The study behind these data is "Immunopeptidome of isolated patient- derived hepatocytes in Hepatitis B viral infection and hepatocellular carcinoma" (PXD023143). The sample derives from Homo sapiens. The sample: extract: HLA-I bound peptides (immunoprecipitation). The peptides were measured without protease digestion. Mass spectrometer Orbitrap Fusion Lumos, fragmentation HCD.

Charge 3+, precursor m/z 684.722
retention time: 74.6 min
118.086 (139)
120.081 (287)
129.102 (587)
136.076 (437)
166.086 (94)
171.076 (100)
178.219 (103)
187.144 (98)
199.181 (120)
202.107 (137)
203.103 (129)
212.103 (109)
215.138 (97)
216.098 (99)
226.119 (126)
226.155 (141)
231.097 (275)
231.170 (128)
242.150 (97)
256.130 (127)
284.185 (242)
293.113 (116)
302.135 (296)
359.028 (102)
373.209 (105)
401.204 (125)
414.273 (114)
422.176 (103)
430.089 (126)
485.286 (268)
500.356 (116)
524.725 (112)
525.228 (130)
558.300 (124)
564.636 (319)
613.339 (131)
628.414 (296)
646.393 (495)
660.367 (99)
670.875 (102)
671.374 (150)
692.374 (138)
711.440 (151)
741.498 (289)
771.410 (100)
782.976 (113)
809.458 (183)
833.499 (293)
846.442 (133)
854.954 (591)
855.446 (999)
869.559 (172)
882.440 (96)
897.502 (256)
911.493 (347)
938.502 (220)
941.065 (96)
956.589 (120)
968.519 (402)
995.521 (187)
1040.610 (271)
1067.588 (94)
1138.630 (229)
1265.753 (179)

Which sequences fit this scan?
KIYQIYEGTSQIQRLIV
Conf.: near certain

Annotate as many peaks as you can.
y1 118.086, immonium Y 136.076, y2 231.170, y4 500.356, y5 628.414, b5 646.393, y6 741.498, b6 809.458, b14-NH3^2 846.442, b14^2 854.954, y7 869.559, b15^2 911.493, b7 938.502, y8 956.589, b8 995.521, y9-NH3 1040.610